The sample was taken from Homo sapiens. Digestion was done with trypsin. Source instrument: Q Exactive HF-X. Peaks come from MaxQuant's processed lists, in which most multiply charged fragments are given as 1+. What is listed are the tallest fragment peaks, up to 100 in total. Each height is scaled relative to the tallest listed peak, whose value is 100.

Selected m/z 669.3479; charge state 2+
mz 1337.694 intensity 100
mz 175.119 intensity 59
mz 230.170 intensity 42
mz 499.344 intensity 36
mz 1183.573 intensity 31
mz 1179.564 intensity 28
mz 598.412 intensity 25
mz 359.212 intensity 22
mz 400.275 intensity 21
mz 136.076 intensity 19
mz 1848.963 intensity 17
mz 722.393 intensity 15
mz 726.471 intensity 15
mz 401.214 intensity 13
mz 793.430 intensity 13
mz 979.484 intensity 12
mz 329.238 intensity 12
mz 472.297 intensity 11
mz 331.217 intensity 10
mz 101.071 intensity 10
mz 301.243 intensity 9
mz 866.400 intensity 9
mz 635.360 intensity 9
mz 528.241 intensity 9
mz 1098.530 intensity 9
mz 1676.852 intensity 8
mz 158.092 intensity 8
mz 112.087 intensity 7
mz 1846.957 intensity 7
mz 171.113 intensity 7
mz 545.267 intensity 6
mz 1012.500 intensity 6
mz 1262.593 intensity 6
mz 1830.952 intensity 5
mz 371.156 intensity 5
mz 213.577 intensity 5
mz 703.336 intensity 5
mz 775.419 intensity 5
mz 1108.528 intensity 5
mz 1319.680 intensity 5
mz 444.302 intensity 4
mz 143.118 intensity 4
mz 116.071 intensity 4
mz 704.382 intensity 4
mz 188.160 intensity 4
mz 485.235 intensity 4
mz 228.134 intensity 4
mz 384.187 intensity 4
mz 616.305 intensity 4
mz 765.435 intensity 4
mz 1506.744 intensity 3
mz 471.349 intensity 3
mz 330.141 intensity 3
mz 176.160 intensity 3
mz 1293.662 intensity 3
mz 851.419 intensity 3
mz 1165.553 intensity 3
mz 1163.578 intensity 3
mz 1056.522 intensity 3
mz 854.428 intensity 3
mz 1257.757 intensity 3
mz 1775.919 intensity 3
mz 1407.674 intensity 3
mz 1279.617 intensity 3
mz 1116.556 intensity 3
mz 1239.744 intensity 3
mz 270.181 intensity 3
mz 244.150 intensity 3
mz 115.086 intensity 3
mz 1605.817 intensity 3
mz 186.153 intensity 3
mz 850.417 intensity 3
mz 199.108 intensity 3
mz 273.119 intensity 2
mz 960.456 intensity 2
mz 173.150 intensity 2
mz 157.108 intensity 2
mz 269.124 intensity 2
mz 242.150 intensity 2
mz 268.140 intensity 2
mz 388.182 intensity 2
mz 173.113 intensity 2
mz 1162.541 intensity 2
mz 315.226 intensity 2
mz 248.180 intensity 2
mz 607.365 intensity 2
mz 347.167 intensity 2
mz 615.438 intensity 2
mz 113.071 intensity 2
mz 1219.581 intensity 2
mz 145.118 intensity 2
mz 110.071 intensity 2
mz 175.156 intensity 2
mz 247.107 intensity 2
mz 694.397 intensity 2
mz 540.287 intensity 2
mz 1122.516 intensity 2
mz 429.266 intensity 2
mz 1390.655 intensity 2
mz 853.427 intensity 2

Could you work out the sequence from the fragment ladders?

Neutral mass 1336.681 Da (precursor m/z 669.3479, 2+).

y ladder, read from the C-terminal end, beginning with water plus a proton (19.018):
y1 175.119: +156.101 = R
y3 347.167: +172.048 = a gap that could be D + G
y5 545.267: +198.100 = a gap that could be P + T
y6 616.305: +71.038 = A
y7 703.336: +87.031 = S
y8 866.400: +163.064 = Y
y9 979.484: +113.084 = L/I
Step from the last y ion to MH+: 358.20 = E with the terminal +229.16

b-ion series, N-terminus onward, starting at 1.007 (a proton):
b1 359.212: +358.205 = E with the terminal +229.16
b2 472.297: +113.085 = L/I
b3 635.360: +163.063 = Y
b4 722.393: +87.033 = S
b5 793.430: +71.037 = A
b? 1163.578: +370.148 = a stretch that the mass alone does not identify
Beyond the last b ion, up to the whole peptide (MH+, less water): 156.10 = R

Together the steps give (+229.16)-ELYSA{198.100}{172.048}R, with each open stretch written as its mass. I and L are not distinguished.

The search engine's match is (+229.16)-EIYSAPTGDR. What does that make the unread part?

198.100 = PT (calculated 198.100)
172.048 = GD (calculated 172.048)
Total: 1336.683 Da calculated, 1336.681 Da from the precursor.

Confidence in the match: secure
Fragment annotation: 1337.69 = prec+, 175.12 = y(1)+, 230.17 = tag ion, 359.21 = b(1)+, 136.08 = immonium Y, 722.39 = b(4)+, 793.43 = b(5)+, 979.48 = y(9)+, 472.30 = b(2)+, 331.22 = a(1)+, 866.40 = y(8)+, 635.36 = b(3)+, 528.24 = y(5)-NH3+, 158.09 = y(1)-NH3+, 112.09 = immonium R-NH3, 545.27 = y(5)+, 371.16 = int(PTGD), 703.34 = y(7)+, 775.42 = b(5)-H2O+, 444.30 = a(2)+, 704.38 = b(4)-H2O+, 616.31 = y(6)+, 765.44 = a(5)+, 330.14 = y(3)-NH3+, 1163.58 = b(9)+, 273.12 = y(2)-NH3+, 157.11 = y(1)-H2O+, 607.37 = a(3)+, 347.17 = y(3)+, 694.40 = a(4)+